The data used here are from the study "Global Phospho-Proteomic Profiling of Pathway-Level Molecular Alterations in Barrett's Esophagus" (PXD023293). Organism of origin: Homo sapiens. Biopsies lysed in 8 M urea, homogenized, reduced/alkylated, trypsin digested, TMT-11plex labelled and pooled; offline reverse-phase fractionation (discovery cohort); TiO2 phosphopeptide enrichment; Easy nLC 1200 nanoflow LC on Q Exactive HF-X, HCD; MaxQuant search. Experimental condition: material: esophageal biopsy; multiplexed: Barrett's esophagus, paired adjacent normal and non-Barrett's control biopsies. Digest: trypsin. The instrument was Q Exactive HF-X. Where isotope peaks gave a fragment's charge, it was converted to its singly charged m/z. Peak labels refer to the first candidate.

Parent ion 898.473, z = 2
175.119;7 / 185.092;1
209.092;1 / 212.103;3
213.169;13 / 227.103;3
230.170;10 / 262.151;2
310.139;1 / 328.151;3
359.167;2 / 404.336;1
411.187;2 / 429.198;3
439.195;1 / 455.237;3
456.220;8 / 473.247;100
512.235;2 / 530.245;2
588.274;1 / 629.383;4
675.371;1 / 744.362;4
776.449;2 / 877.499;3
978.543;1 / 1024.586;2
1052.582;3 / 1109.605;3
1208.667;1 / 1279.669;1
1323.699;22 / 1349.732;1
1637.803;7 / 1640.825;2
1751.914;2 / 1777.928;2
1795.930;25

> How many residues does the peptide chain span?
The peptide has 14 residues.

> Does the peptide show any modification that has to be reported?
Yes; acetylation on the N-terminus and a TMT 6/10/11-plex tag on K7.

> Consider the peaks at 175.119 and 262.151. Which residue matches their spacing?
The peaks are 87.032 apart, matching serine (S) with residue mass 87.032.

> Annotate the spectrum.
- 175.119: y1
- 212.103: int. PN
- 227.103: b2-18
- 230.170: intact tag
- 262.151: y2
- 328.151: b3-18
- 359.167: y3-17
- 429.198: b4-18
- 455.237: y4-18
- 456.220: y4-17
- 473.247: y4
- 530.245: b5-18
- 588.274: y5
- 629.383: int. K(+229.16)GVD
- 675.371: y10^2+
- 744.362: y7
- 1024.586: a7
- 1052.582: b7
- 1109.605: b8
- 1208.667: b9
- 1323.699: b10
- 1349.732: y10
- 1795.930: precursor

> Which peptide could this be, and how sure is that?
- (+42.01)-TTTTTFK(+229.16)GVDPNSR (prob. 99%)

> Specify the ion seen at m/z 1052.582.
mz=1052.582; ion=b7; description=the first 7 residues (TTTTTFK), charge 1+

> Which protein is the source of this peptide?
Jupiter microtubule associated homolog 1 (JPT1, Q9UK76), residues 2 to 15.

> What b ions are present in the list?
b7, b8, b9 and b10.

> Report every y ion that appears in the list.
y1, y2, y4, y5, y7 and y10.